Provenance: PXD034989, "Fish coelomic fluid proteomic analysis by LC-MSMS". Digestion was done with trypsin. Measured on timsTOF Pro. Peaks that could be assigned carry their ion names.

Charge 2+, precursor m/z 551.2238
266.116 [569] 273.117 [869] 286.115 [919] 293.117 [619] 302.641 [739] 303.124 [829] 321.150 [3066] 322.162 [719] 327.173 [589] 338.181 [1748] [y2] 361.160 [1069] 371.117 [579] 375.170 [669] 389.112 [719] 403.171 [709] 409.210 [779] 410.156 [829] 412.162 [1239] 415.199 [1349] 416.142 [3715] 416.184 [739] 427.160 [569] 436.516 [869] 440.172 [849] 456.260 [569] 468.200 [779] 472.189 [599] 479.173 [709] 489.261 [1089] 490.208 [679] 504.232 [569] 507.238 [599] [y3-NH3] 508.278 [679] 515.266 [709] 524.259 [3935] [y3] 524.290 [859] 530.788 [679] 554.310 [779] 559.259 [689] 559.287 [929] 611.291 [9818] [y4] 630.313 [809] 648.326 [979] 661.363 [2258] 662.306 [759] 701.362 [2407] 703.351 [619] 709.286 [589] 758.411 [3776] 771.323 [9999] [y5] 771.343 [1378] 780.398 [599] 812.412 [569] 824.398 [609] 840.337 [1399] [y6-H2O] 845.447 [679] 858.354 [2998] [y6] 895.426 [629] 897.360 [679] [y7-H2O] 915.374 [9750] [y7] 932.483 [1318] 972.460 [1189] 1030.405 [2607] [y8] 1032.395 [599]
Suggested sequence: ADGSC[+57.0215]SWYR
Confidence: 0.99
Mods: carbamidomethylation on C5
Theoretical neutral mass: 1100.4345 Da
Precursor mass error: -1.4 ppm
Intensity explained: 45%
Bond coverage: 7 of 8